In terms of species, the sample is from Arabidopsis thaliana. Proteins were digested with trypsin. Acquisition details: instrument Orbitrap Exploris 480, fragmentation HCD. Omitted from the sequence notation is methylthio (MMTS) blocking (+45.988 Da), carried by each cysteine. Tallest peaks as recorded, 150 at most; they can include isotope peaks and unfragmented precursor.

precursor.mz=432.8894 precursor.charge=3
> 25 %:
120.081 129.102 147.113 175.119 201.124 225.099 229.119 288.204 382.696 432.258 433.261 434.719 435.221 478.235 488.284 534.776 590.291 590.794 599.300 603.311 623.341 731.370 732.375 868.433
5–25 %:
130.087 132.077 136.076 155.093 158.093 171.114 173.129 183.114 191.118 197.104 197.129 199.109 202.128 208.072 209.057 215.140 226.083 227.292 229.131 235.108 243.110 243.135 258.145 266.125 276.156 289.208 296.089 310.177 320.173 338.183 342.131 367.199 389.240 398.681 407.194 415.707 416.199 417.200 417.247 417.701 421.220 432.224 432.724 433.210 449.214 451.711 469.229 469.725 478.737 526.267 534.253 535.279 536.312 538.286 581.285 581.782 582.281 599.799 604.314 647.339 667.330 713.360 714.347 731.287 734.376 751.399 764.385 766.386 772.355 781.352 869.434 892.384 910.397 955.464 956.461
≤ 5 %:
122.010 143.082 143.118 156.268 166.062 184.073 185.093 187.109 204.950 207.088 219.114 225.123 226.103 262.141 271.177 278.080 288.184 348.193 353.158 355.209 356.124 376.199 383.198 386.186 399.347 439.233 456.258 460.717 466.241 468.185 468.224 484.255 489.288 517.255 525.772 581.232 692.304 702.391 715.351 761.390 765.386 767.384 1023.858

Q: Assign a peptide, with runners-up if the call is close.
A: VELSHQDAELR - secure

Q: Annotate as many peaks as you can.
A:
y_1	175.119
y_2	288.204
y_3	417.247
y_4	488.284
y_5	603.311
y_6	731.370
y_7	868.433
y_7++	434.719
y_8	955.464
y_8++	478.235
y_9++	534.776
y_10++	599.300
b_2	229.119
y_1-NH3	158.093
y_2-NH3	271.177
y_6-H2O	713.360
y_6-NH3	714.347
y_8-H2O++	469.229
y_8-NH3++	469.725
y_9-H2O++	525.772
y_9-NH3++	526.267
y_10-H2O++	590.291
a_2	201.124
int(SH-CO)	197.104
int(SH-H2O)	207.088
int(EL-CO)	215.140
int(SH)	225.099
int(EL-H2O)	225.123
int(EL)	243.135
int(HQ)	266.125
int(LSH-H2O)	320.173
int(LSH)	338.183
int(SHQ)	353.158
int(LSHQ)	466.241
int(SHQD)	468.185
a_2 iso1	202.128
int(SH) iso1	226.103
y_2 iso1	289.208
y_7++ iso1	435.221
y_8++ iso1	478.737
y_4 iso1	489.288
y_9++ iso1	535.279
y_10-H2O++ iso1	590.794
y_10++ iso1	599.799
y_5 iso1	604.314
y_6-NH3 iso1	715.351
y_6 iso1	732.375
y_7 iso1	869.434
y_8 iso1	956.461

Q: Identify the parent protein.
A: Ubiquitin C-terminal hydrolase 13 (UBP13, Q84WU2), residues 938 to 948; number of other genes with the same peptide: 3.